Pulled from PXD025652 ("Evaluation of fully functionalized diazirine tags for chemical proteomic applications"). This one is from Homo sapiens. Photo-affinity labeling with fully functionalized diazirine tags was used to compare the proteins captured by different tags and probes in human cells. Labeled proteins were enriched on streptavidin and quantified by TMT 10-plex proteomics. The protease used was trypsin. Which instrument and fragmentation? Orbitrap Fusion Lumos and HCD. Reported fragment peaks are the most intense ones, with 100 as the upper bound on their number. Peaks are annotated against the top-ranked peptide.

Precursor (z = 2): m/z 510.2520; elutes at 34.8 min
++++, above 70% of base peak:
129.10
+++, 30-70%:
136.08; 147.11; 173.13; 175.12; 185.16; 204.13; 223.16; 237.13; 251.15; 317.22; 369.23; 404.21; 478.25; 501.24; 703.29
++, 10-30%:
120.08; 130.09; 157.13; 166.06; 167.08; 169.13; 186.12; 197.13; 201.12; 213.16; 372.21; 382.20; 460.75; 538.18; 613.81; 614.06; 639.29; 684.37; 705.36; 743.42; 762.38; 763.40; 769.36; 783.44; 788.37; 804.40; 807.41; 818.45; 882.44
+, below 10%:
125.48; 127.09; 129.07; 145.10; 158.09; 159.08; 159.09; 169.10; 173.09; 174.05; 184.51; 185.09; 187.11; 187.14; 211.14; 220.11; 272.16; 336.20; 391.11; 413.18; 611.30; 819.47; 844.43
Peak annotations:
y1: 147.11
y2: 204.13
y3: 317.22
y6: 769.36
y7: 882.44
b2: 251.15
b5: 703.29
y1-H2O: 129.10
y1-NH3: 130.09
y2-H2O: 186.12
y2-NH3: 187.11
y6-CH4SO: 705.36
b5-CH4SO: 639.29
a2: 223.16
precursor-CH4SO²⁺: 478.25
precursor-H2O²⁺: 501.24
W immonium: 159.09
Ranking:
1) HLM[+15.9949]W[+3.9949]DLGK (high)
PTMs: oxidation on M3 and oxidation to kynurenine on W4
Formula: C45H70N12O13S
Calculated mass: 1018.4906 Da
Intensity explained: 40%
Bonds covered: 5 of 7
Protein: Succinate dehydrogenase cytochrome b560 subunit, mitochondrial (SDHC, Q99643)
Taxon: Homo sapiens
Neutral mass: 1018.489 Da
Residues the ladder does not order: M3-D5